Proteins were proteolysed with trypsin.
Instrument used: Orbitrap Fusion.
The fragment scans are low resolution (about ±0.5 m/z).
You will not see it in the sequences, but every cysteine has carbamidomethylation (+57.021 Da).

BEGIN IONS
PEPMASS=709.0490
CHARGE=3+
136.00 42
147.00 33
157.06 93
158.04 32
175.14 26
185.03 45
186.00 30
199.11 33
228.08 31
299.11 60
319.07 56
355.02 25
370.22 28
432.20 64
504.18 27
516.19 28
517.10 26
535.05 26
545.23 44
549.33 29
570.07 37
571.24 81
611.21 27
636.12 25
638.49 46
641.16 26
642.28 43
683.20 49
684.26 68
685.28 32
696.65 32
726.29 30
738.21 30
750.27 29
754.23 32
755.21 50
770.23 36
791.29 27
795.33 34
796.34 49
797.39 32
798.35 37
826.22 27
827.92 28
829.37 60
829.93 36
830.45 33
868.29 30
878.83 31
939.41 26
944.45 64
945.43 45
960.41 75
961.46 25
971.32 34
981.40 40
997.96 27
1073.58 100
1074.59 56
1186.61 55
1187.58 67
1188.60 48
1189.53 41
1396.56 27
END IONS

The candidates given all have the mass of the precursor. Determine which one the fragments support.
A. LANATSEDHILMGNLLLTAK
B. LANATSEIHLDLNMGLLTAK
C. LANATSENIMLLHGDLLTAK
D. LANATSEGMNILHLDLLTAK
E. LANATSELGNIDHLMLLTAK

Chosen: A (LANATSEDHILMGNLLLTAK). Matched ions (b and y): 16 for A, 14 for B, 11 for C, 11 for D and 11 for E.

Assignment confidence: 0.99
Fragment annotation:
147.00: y1+
319.07: y3+
432.20: y4+
545.23: y5+
829.37: y8+
960.41: y9+
1073.58: y10+
1186.61: y11+
827.92: y15++
878.83: y16++
971.32: y18++
185.03: b2+
299.11: b3+
370.22: b4+
939.41: b9+
791.29: b15++
157.06: a2+
997.96: y19-NH3++ or y19-H2O++
961.46: y9+ isotope
1074.59: y10+ isotope